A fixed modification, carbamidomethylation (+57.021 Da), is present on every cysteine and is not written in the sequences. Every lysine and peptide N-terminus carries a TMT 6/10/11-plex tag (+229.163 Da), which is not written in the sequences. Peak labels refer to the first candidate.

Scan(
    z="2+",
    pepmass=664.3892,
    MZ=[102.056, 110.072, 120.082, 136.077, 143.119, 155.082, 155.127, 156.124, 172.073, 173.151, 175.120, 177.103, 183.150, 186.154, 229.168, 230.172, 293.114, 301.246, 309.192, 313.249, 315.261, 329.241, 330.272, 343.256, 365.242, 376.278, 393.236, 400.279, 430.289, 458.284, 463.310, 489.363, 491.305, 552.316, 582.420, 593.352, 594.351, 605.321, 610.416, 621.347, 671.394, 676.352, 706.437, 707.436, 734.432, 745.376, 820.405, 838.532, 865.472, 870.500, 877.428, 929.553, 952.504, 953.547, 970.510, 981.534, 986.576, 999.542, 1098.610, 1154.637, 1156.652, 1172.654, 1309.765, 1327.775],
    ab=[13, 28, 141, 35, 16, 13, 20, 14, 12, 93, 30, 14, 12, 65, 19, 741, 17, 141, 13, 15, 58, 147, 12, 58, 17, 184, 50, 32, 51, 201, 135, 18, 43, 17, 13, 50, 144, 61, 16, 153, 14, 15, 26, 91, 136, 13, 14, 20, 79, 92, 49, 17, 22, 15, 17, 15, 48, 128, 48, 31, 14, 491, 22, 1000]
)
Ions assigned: 376.28: y1 +K; 463.31: y2 +S; 594.35: y3 +M; 707.44: y4 +L; 870.50: y5 +Y; 999.54: y6 +E; 329.24: b1 +V; 458.28: b2 +E; 621.35: b3 +Y; 734.43: b4 +L; 865.47: b5 +M; 952.50: b6 +S; 981.53: y6-H2O; 301.25: a1; 430.29: a2; 593.35: a3; 706.44: a4; 1327.78: parent; 102.06: imm(E); 136.08: imm(Y); 230.17: tag ion
Ranked matches:
1. VEYLMSK - confident, 99%
PTMs: only the fixed ones
Mass error: +1.2 ppm
Matched intensity: 67%
Termini: one end was not made by the enzyme

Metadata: Sample species: Cupriavidus necator H16. Conditions of this sample: strain: H16; material: cells. Protease: trypsin. The mass spectrometer was Q Exactive. Multiply charged fragments may be listed at their singly charged m/z, since the data were charge-deconvoluted.